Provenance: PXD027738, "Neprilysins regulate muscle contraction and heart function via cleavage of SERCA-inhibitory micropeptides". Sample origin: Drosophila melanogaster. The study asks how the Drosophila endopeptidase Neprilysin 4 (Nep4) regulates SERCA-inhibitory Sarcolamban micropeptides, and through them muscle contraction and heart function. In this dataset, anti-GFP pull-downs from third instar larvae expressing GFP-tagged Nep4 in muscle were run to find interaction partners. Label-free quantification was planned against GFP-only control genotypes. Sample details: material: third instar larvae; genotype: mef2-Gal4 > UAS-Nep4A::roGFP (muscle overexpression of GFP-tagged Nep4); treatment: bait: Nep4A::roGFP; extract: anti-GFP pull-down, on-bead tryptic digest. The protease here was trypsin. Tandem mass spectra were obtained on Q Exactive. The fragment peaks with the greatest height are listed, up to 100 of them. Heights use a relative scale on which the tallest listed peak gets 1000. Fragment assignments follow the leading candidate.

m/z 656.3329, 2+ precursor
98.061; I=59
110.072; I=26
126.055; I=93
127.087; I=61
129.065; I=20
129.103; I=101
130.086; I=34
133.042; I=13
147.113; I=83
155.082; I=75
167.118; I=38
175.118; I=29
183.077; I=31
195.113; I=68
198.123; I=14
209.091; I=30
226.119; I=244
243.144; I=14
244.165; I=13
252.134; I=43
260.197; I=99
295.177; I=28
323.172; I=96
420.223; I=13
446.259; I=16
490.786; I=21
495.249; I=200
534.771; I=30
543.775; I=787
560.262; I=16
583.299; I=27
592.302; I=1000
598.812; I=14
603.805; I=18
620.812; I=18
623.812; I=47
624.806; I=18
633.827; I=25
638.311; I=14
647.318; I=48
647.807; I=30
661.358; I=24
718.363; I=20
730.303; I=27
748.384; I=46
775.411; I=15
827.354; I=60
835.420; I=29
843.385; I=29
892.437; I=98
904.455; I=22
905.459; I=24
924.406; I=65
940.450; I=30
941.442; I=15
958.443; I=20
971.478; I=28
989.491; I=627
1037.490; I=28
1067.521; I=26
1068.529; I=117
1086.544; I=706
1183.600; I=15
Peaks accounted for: y1 = 147.11, y2 = 260.20, y4 = 446.26, y6 = 661.36, y7 = 748.38, y8 = 835.42, y9 = 892.44, y10 = 989.49, y10++ = 495.25, y11 = 1086.54, y11++ = 543.78, y12 = 1183.60, y12++ = 592.30, y13++ = 620.81, b2 = 129.07, b3 = 226.12, b4 = 323.17, b5 = 420.22, y1-H2O = 129.10, y1-NH3 = 130.09, y10-H2O = 971.48, y11-H2O = 1068.53, y11-H2O++ = 534.77, y12-H2O++ = 583.30, a3 = 198.12, a4 = 295.18, internal GP-CO = 127.09, internal GP = 155.08, internal PP-CO = 167.12, internal PP = 195.11, internal GPP = 252.13
Sequences that fit:
1. AGPPPGSSSQGEIK	very strong
Molecular formula: C55H90N16O21
Calculated monoisotopic mass: 1310.6466 Da
Species: Drosophila melanogaster
Neutral mass: 1310.651 Da